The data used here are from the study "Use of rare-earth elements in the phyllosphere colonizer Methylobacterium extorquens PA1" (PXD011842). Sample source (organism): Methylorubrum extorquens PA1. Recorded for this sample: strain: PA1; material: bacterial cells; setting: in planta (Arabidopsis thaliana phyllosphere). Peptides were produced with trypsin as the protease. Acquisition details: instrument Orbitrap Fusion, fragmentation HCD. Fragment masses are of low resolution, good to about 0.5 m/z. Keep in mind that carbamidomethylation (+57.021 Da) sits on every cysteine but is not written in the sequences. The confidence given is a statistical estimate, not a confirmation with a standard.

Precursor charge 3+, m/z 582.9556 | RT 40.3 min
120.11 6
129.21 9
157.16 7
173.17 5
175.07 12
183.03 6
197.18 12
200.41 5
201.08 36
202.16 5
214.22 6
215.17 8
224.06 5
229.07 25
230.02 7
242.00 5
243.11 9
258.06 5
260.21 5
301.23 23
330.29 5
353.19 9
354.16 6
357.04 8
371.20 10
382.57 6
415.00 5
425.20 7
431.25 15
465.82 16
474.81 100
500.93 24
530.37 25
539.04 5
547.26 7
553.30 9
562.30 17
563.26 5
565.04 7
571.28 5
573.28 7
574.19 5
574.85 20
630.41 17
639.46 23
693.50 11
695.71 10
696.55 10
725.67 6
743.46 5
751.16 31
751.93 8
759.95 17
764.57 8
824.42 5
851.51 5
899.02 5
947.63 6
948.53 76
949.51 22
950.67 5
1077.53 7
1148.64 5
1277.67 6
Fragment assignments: y1 +R 175.07, y3 +QK 431.25, y4 +M 562.30, y5 +M 693.50, y6 +A 764.57, y7 +S 851.51, y8 +P 948.53, y8++ 474.81, y9 +E 1077.53, y10 +A 1148.64, y10++ 574.85, y11 +E 1277.67, y11++ 639.46, y12++ +L 695.71, y13++ +Q 759.95, y14++ +E 824.42, b2 +VE 229.07, b3 +Q 357.04, y1-H2O 157.16, y8-H2O++ 465.82, y9-H2O++ 530.37, y11-H2O++ 630.41, a2 201.08, a5 571.28, y4 13C 563.26, y8 13C 949.51
First choice: VEQLEAEPSAMMQKR
Confidence: confident, 99%
Could also be: none found
Modifications: none; Formula: C72H123N21O25S2; Theoretical neutral mass: 1745.8440 Da; Precursor error: +0.5 ppm; Taxon: Methylorubrum extorquens; Measured neutral mass: 1745.845 Da; Order not fixed by the main ion series: Q13-K14